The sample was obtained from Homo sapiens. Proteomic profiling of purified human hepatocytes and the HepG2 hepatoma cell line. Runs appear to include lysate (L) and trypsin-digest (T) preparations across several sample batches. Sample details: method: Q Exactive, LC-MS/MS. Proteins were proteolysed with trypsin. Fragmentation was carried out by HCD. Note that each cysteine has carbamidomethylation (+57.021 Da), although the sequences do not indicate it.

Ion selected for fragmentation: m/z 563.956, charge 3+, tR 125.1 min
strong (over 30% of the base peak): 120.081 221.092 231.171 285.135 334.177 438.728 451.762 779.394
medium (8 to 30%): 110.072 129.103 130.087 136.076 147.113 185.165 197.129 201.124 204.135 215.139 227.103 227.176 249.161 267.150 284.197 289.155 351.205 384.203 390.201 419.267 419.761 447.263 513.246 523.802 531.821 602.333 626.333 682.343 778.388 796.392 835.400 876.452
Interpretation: FHVELTSPPTTEGFK
Probability: 99%
Monoisotopic mass: 1688.8410 Da | From protein: Glycogen [starch] synthase, liver (GYS2, P54840) | Protein's organism: Homo sapiens
Identified fragments:
  334.177 y3-NH3+
  438.728 y8++
  779.394 y7+
  120.081 immonium F
  285.135 b2+
  129.103 y1-H2O+
  147.113 y1+
  384.203 b3+
  130.087 y1-NH3+
  390.201 y7++
  682.343 y6+
  110.072 immonium H
  876.452 y8+
  215.139 int. LT
  513.246 b4+
  626.333 b5+
  351.205 y3+
  796.392 b7-H2O+
  197.129 int. LT-H2O